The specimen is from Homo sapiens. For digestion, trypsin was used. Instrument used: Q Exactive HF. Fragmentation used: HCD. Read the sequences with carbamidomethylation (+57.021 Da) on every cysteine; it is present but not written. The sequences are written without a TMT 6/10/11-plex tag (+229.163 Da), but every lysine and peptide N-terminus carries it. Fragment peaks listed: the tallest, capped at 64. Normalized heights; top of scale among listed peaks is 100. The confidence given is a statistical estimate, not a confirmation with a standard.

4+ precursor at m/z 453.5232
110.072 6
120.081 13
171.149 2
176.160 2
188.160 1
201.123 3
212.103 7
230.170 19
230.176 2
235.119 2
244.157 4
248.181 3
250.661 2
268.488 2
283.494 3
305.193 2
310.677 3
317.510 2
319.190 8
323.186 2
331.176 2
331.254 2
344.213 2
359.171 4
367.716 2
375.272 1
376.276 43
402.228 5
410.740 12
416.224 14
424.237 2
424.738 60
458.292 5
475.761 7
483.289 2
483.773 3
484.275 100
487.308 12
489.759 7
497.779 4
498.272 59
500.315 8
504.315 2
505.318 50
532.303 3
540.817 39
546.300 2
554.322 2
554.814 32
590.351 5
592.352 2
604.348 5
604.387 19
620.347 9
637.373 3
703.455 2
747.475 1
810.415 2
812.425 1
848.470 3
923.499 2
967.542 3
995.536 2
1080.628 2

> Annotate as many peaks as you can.
imm. H 110.072, imm. F 120.081, PN internal 212.103, intact tag 230.170, HP internal 235.119, y(2)-H2O++ 244.157, b(2)++ 250.661, b(5)+++ 283.494, b(3)-NH3++ 310.677, b(3)++ 319.190, b(1) 344.213, PNF internal 359.171, b(4)++ 367.716, y(1) 376.276, b(5)-NH3++ 416.224, b(5)++ 424.738, b(2)-NH3 483.289, y(2)-H2O 487.308, b(6)-NH3++ 489.759, b(6)++ 498.272, b(2) 500.315, y(2) 505.318, b(7)-NH3++ 546.300, b(7)++ 554.814, b(8)++ 604.348, y(3) 604.387, b(3)-NH3 620.347, b(3) 637.373, y(4) 703.455, b(5) 848.470, a(6) 967.542, b(6) 995.536

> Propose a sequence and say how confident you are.
NRHPNFLVVEK [0.99]

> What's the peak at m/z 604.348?
m/z 604.348 represents b(8)++, namely the first 8 residues (NRHPNFLV), charge 2+.

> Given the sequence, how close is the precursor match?
The theoretical value, m/z 453.5228, yields a relative error of +1.0 ppm.

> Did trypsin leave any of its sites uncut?
The count is 1, after R2.